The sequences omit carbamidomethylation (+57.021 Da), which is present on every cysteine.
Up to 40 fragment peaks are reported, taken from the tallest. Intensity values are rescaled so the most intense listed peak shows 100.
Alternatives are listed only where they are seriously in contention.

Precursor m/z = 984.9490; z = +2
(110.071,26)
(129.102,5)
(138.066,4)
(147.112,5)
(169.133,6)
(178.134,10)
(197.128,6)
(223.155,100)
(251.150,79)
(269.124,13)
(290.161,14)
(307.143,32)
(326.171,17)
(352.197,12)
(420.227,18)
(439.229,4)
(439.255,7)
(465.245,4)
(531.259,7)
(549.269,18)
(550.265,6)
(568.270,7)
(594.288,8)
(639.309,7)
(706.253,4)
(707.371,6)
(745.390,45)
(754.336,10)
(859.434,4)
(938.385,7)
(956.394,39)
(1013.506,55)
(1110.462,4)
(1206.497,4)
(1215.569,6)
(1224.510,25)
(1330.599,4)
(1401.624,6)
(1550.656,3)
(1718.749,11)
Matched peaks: 147.112 y1, 307.143 y2, 420.227 y3, 549.269 y4, 745.390 y6, 859.434 y7, 1013.506 y9, 1215.569 y11, 1330.599 y12, 1401.624 y13, 1718.749 y16, 251.150 b2, 352.197 b3, 439.229 b4, 568.270 b5, 639.309 b6, 754.336 b7, 956.394 b9, 1110.462 b11, 1224.510 b12, 129.102 y1-18, 531.259 y4-18, 550.265 b5-18, 938.385 b9-18, 1206.497 b12-18, 223.155 a2, 169.133 internal-PV-28, 197.128 internal-PV, 269.124 internal-PGN, 326.171 internal-PVE, 439.255 internal-PVEL, 465.245 internal-PGNPV, 594.288 internal-PGNPVE, 110.071 imm. H
Suggested sequence: HITSEADSDPGNPVELCK (prob. 0.99)
Theoretical neutral mass: 1967.8895 Da; Explained intensity: 94%; Backbone bonds with an ion: 13 of 17; Protein match: Shugoshin 2 (SGO2, Q562F6); Position in protein: 1025-1042; Species: Homo sapiens; Order taken from the database: H1-I2, S8-D9, P10-G11, P13-V14

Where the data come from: Sample source (organism): Homo sapiens. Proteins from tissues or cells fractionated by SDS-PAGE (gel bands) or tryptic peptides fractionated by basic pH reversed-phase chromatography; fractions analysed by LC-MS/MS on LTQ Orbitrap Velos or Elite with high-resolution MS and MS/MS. Sample details: clinical group: histologically normal; time: adult; material: testis; extract: basic reversed-phase peptide fractionation; method: basic reversed-phase fractionation, LTQ Orbitrap Elite; fraction: 18. enzyme=trypsin. Fragmentation method: HCD.